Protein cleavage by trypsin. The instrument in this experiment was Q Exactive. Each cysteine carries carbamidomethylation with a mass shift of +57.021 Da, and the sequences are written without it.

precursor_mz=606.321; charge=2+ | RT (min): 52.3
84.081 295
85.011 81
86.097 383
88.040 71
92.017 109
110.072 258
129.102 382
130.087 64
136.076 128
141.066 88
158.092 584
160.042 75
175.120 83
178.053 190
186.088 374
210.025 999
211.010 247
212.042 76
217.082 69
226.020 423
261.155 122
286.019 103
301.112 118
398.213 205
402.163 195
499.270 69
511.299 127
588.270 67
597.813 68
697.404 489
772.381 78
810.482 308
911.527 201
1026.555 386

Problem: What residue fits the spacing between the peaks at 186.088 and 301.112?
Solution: Observed 115.024, residue mass 115.027, matched to aspartate (D).

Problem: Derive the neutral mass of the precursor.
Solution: Neutral mass = 2 × (m/z − 1.00728) = 1210.627 Da.

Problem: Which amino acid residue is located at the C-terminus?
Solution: That is lysine (K).

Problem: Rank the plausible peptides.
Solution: NADTISVLHGGK
Assignment confidence: confident
Lower-ranked matches: none close

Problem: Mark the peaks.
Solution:
immonium K-NH3: 84.081
immonium L/I: 86.097
immonium D: 88.040
immonium H: 110.072
y1-H2O: 129.102
y1-NH3: 130.087
a2: 158.092
b2: 186.088
int DT: 217.082
y3: 261.155
b3: 301.112
y4: 398.213
b4: 402.163
y5: 511.299
p-NH3++: 597.813
y7: 697.404
y8: 810.482
y9: 911.527
y10: 1026.555

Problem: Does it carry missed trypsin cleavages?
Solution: The peptide contains none.

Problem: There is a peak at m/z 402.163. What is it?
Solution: m/z 402.163 = b4; the first 4 residues (NADT), charge 1+.